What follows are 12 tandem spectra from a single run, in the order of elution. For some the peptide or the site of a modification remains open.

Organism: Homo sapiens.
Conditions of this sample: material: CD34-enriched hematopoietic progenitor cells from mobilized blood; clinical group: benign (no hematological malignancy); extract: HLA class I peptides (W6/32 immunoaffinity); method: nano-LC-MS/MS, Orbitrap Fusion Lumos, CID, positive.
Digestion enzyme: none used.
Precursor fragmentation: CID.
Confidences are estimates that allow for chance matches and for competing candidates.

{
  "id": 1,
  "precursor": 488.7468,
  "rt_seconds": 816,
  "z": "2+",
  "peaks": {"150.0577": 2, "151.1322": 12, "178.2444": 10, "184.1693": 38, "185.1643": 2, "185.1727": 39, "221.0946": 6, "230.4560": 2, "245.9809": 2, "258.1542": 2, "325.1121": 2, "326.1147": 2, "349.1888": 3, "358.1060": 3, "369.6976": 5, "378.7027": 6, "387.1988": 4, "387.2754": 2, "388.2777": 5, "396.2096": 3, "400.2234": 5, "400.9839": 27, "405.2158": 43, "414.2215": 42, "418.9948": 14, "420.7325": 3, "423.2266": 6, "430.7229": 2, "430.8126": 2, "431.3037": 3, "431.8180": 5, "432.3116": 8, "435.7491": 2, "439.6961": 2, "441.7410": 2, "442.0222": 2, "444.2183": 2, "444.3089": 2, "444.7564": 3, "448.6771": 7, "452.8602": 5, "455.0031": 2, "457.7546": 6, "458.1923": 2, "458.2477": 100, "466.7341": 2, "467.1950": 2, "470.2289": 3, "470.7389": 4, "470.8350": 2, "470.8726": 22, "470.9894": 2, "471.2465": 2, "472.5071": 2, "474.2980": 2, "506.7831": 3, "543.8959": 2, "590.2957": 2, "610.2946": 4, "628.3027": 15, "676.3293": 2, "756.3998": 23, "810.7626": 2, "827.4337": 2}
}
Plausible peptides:
1. ERDGAVKAM: good, 95%
Fragment ions:
150.0577 → y1
221.0946 → y2
258.1542 → a2
349.1888 → y3
369.6976 → b7-H2O^2
378.7027 → b7^2
405.2158 → b8-H2O^2
414.2215 → b8^2
610.2946 → b6-H2O
628.3027 → b6
756.3998 → b7
827.4337 → b8

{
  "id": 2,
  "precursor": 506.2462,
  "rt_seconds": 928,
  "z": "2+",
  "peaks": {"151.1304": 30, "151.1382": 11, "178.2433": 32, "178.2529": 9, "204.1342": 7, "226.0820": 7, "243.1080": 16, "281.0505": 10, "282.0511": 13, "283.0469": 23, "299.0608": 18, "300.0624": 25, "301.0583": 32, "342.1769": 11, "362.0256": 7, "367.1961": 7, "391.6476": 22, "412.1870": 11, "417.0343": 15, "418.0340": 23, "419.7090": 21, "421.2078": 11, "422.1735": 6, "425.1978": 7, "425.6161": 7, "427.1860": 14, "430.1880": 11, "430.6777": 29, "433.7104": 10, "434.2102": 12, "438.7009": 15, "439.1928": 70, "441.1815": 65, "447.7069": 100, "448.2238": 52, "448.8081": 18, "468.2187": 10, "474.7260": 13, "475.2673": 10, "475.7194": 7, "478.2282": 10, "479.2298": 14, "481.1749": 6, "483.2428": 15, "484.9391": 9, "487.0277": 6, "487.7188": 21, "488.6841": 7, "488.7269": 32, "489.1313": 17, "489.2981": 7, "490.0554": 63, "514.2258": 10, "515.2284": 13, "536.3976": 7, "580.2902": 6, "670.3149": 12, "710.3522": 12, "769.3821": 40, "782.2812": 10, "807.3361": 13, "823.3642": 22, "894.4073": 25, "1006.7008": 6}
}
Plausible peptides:
1. NQVTHDQAV: firm, 99%
Fragment ions:
226.0820 → b2-NH3
243.1080 → b2
342.1769 → b3
412.1870 → b7^2
438.7009 → b8-H2O^2
439.1928 → b8-NH3^2
447.7069 → b8^2
580.2902 → b5
670.3149 → y6
769.3821 → y7
823.3642 → b7
894.4073 → b8

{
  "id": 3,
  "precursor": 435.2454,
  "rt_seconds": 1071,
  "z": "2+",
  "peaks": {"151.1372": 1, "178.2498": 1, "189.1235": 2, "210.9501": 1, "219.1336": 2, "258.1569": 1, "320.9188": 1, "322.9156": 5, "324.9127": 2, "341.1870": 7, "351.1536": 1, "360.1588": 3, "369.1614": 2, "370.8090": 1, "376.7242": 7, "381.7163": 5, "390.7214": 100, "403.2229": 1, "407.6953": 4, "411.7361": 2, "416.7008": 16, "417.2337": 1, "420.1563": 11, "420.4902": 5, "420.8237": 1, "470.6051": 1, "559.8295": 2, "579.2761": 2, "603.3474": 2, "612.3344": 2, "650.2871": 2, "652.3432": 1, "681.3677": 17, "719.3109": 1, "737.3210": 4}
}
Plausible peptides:
1. TRAPPSAVA: good, 90%
Fragment ions:
189.1235 → y2
258.1569 → b2
341.1870 → b7^2
381.7163 → b8-H2O^2
390.7214 → b8^2
612.3344 → y7
681.3677 → b7

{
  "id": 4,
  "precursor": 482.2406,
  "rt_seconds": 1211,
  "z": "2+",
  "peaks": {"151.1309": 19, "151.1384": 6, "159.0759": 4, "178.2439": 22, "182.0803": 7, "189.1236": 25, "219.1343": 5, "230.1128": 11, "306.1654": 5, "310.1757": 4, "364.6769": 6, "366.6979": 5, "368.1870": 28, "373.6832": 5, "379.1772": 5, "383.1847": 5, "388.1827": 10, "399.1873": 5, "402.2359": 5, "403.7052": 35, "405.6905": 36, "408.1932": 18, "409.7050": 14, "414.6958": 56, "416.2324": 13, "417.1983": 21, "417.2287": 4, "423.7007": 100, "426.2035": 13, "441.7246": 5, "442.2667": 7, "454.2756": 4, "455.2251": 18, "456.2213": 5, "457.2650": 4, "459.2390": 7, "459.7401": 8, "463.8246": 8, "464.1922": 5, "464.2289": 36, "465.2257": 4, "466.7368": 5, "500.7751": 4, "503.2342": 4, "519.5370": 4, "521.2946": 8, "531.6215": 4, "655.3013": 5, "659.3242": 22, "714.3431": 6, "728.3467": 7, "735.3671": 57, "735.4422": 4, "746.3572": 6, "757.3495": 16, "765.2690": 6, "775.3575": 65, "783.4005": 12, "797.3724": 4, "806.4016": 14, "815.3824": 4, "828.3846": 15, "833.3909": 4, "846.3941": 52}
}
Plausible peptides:
1. ERDTSSVAV: fair, 70%
Fragment ions:
189.1236 → y2
379.1772 → b7-H2O^2
388.1827 → b7^2
414.6958 → b8-H2O^2
423.7007 → b8^2
757.3495 → b7-H2O
775.3575 → b7
828.3846 → b8-H2O
846.3941 → b8

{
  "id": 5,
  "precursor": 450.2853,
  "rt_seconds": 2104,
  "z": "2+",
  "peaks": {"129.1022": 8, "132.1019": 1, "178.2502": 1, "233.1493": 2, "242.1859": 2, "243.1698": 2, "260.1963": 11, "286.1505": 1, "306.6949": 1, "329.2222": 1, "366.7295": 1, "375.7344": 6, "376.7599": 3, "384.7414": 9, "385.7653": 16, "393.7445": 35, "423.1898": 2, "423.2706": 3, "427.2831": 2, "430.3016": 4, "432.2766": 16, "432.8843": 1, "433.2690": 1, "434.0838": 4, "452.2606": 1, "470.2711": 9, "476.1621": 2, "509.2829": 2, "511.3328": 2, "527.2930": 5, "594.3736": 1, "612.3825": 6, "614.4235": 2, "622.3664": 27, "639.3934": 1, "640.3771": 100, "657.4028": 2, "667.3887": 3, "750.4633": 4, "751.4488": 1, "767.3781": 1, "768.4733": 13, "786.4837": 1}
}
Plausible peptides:
1. ERAIGLKL: firm, 99%
Fragment ions:
132.1019 → y1
242.1859 → y2-H2O
243.1698 → y2-NH3
260.1963 → y2
286.1505 → b2
375.7344 → b7-H2O^2
384.7414 → b7^2
385.7653 → y7^2
430.3016 → y4
452.2606 → b4-H2O
470.2711 → b4
509.2829 → b5-H2O
527.2930 → b5
612.3825 → a6
614.4235 → y6
622.3664 → b6-H2O
640.3771 → b6
750.4633 → b7-H2O
751.4488 → b7-NH3
768.4733 → b7

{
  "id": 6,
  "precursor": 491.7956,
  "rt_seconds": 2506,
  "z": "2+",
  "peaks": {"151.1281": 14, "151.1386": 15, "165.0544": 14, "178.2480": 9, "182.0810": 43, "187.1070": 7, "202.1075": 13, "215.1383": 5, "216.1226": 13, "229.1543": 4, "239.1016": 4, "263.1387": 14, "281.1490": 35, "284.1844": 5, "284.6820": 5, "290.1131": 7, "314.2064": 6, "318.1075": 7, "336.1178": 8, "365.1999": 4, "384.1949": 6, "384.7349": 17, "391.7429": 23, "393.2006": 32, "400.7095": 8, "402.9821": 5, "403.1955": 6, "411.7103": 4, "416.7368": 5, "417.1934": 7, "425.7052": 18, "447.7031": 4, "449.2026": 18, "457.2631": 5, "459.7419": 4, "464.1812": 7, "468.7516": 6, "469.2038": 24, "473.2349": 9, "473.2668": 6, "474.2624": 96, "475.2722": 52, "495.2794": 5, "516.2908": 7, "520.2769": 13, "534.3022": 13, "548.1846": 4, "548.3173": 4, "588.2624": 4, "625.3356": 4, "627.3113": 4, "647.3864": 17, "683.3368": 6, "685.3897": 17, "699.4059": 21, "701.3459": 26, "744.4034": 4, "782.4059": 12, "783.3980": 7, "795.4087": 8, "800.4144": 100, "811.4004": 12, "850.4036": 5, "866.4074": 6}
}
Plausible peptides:
1. LLAHLPRY: tentative, 50%
Fragment ions:
182.0810 → y1
314.2064 → b6-H2O^2
548.3173 → y4
685.3897 → y5
Likely co-fragmented peptide: TAEGQTIVY (2+, m/z 491.25): y2 281.1490, y4 495.2794, b6 588.2624, b7 701.3459, b8 800.4144

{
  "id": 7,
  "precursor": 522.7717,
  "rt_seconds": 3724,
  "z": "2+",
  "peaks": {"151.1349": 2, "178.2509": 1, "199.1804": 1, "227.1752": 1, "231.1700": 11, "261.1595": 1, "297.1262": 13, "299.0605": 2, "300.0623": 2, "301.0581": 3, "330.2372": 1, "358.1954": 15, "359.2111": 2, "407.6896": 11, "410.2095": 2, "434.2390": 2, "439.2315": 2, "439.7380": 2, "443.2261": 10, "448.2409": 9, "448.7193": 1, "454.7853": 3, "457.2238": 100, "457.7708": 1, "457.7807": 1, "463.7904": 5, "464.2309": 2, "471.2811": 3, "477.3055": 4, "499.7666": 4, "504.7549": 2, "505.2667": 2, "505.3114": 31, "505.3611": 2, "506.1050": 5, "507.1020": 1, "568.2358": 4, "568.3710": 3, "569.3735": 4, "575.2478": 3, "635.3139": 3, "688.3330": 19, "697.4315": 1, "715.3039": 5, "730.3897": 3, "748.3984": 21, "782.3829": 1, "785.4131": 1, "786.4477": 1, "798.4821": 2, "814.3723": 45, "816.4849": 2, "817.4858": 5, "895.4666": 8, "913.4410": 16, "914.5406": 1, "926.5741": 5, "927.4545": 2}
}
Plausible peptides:
1. SHDEVFVVL: firm, 99%
Fragment ions:
231.1700 → y2
330.2372 → y3
407.6896 → b7^2
457.2238 → b8^2
477.3055 → y4
568.2358 → b5
715.3039 → b6
814.3723 → b7
913.4410 → b8
Likely co-fragmented peptide: EHAPSIIFM (2+, m/z 522.76): y2 297.1262, y3 410.2095, b6 635.3139, b7 748.3984, b8 895.4666

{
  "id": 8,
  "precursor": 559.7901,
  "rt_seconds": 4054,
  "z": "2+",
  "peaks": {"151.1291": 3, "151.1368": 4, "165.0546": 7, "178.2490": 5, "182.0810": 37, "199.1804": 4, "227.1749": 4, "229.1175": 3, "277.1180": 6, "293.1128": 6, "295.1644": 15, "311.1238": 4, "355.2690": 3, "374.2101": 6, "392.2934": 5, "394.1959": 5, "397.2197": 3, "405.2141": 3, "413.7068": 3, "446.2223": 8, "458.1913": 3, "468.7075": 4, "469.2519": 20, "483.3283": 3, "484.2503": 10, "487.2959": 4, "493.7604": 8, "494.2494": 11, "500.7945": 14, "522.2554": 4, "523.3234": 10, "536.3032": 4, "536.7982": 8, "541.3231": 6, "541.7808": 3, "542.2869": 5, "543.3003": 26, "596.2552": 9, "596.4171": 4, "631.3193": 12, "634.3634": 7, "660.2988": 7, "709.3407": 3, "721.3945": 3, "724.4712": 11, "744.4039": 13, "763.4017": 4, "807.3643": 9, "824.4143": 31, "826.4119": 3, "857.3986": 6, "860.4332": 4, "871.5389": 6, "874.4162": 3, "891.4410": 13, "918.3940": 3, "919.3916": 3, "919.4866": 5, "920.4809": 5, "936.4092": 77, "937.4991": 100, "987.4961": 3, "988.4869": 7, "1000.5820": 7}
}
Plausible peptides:
1. QPAIIDGELY: good, 90%
Fragment ions:
182.0810 → y1
295.1644 → y2
523.3234 → b5
596.2552 → y5
709.3407 → y6
824.4143 → b8
919.4866 → b9-H2O
937.4991 → b9
Likely co-fragmented peptide: QPGTFEFEY (2+, m/z 559.25): y2 311.1238, y3 458.1913, b6 660.2988, b7 807.3643, b8 936.4092

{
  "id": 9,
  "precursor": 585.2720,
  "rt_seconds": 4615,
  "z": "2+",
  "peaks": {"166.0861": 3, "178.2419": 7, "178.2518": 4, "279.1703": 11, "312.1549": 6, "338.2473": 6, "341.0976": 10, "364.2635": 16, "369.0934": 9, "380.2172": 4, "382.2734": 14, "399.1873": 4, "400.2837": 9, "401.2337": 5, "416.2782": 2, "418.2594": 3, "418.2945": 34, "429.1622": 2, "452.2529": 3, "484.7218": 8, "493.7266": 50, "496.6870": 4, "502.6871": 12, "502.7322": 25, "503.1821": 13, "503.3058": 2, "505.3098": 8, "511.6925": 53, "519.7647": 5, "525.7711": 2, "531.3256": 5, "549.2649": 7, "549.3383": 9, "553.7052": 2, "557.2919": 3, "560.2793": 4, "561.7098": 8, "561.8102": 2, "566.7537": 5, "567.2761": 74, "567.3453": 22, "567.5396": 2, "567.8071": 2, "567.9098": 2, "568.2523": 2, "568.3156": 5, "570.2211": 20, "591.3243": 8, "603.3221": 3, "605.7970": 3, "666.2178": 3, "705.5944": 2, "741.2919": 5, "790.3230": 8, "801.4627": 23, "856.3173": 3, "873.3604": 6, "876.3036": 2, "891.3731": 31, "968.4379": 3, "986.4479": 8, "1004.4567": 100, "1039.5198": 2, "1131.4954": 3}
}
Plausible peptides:
1. EPFSEEATLF: good, 90%
Fragment ions:
166.0861 → y1
279.1703 → y2
380.2172 → y3
790.3230 → b7
873.3604 → b8-H2O
891.3731 → b8
986.4479 → b9-H2O
1004.4567 → b9

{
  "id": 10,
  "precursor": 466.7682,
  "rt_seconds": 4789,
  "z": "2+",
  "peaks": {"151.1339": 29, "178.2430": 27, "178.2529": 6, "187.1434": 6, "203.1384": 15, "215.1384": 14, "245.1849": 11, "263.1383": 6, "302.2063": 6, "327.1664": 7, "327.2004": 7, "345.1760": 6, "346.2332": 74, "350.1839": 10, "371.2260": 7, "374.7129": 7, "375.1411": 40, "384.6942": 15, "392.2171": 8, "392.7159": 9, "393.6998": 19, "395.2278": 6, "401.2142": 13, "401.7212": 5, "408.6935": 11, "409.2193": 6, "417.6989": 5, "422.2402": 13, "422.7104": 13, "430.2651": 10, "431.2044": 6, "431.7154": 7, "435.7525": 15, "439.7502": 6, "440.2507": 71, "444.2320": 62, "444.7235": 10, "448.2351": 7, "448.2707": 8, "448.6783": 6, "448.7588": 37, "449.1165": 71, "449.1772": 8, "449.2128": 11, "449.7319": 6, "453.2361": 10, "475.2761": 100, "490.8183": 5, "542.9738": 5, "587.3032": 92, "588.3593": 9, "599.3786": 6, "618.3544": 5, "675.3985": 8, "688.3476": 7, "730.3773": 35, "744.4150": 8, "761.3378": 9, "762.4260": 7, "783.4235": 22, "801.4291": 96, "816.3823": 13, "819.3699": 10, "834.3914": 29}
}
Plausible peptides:
1. GLSSIETLL: firm, 99%
Fragment ions:
187.1434 → internal TL-CO
215.1384 → internal TL
245.1849 → y2
327.1664 → b4-H2O
345.1760 → b4
346.2332 → y3
440.2507 → b5-H2O
475.2761 → y4
587.3032 → b6
588.3593 → y5
675.3985 → y6
688.3476 → b7
744.4150 → y7-H2O
762.4260 → y7
783.4235 → b8-H2O
801.4291 → b8

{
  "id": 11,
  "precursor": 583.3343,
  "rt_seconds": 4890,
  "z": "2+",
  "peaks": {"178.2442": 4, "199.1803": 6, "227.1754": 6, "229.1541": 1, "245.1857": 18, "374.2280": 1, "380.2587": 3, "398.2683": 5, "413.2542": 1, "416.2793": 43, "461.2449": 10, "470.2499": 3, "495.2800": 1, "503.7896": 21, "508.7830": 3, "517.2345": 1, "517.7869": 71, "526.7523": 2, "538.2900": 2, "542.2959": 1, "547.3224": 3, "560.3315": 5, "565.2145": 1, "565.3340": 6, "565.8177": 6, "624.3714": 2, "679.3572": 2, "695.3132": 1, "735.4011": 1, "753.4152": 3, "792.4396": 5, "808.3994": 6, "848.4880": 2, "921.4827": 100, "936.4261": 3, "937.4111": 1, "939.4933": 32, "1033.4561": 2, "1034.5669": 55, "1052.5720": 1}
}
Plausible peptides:
1. ILWEHLEIL: firm, 99%
Fragment ions:
199.1803 → a2
227.1754 → b2
245.1857 → y2
374.2280 → y3
413.2542 → b3
461.2449 → b7^2
470.2499 → y7^2
508.7830 → b8-H2O^2
517.7869 → b8^2
542.2959 → b4
624.3714 → y5
679.3572 → b5
735.4011 → y6-H2O
753.4152 → y6
792.4396 → b6
921.4827 → b7
939.4933 → y7
1034.5669 → b8
1052.5720 → y8

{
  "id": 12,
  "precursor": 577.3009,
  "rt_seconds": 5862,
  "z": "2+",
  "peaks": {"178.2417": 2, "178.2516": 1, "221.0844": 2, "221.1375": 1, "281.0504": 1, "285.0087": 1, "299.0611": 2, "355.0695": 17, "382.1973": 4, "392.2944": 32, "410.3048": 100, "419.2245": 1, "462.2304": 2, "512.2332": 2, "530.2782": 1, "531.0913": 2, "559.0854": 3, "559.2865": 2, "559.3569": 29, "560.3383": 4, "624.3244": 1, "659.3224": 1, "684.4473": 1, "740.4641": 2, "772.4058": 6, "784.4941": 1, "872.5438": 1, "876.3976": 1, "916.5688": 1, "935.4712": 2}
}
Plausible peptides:
1. VLMWEIYSL: good, 90%
Fragment ions:
382.1973 → y3
530.2782 → b4
624.3244 → y5
659.3224 → b5
772.4058 → b6
935.4712 → b7